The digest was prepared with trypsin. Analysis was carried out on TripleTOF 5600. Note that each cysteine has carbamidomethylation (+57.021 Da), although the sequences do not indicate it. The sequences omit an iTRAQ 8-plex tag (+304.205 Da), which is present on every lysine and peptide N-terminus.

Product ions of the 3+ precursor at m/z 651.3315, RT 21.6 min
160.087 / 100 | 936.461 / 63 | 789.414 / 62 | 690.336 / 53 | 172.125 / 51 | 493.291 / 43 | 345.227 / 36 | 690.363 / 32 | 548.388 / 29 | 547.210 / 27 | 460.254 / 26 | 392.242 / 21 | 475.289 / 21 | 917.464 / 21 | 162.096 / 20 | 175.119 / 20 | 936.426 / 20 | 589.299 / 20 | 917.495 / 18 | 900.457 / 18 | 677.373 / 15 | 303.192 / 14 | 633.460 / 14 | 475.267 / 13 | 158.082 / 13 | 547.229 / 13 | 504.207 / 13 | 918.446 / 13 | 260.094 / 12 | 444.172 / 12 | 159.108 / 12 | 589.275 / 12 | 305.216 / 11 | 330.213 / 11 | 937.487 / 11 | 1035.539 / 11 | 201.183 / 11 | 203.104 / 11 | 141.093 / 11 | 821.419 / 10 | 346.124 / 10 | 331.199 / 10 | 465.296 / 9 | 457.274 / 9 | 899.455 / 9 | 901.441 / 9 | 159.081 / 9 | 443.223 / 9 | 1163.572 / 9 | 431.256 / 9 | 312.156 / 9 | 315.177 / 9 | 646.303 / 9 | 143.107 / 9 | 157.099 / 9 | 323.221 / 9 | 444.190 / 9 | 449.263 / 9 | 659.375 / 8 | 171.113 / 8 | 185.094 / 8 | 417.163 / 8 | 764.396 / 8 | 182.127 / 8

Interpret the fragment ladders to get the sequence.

In neutral form, the 3+ precursor at m/z 651.3315 has a mass of 1950.973 Da.

From a start of water plus a proton (19.018), the y ions read from the C-terminal end:
y1 175.119: +156.101 = R
y3 345.227: +170.108 = a gap (could be A + V, or G + L/I, in either order)
y4 460.254: +115.027 = D
y5 589.299: +129.045 = E
y6 690.336: +101.037 = T
y7 789.414: +99.078 = V
y8 917.464: +128.050 = Q
Subtracting the last y ion from MH+: 1034.52 = unidentified residues

b-ion series, N-terminus onward, starting at 1.007 (a proton):
b1 392.242: +391.235 = S with the terminal +304.21
b2 493.291: +101.049 = T
b4 677.373: +184.082 = a gap (could be P + S, in either order)
b5 764.396: +87.023 = S
b6 821.419: +57.023 = G
b7 936.461: +115.042 = D
b8 1035.539: +99.078 = V

So far the sequence reads ST<184.082>SGDVQVTED<170.108>R, with masses in place of the unread parts.

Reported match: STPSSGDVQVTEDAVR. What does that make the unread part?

184.082: PS, 184.085 by calculation
170.108: AV, 170.106 by calculation
The whole peptide comes to 1950.980 Da, against 1950.973 measured.

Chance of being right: 0.99
Fragment ions: 171.11 -> internal AV; 175.12 -> y_1; 185.09 -> internal PS; 345.23 -> y_3; 346.12 -> internal TED; 392.24 -> b_1; 417.16 -> internal TEDA; 443.22 -> y_4-NH3; 444.17 -> internal PSSGD; 460.25 -> y_4; 465.30 -> a_2; 475.29 -> b_2-H2O; 493.29 -> b_2; 589.30 -> y_5; 659.38 -> b_4-H2O; 677.37 -> b_4; 690.34 -> y_6; 764.40 -> b_5; 789.41 -> y_7; 821.42 -> b_6; 899.46 -> y_8-H2O; 900.46 -> y_8-NH3; 917.46 -> y_8; 918.45 -> b_7-H2O; 936.46 -> b_7; 1035.54 -> b_8; 1163.57 -> b_9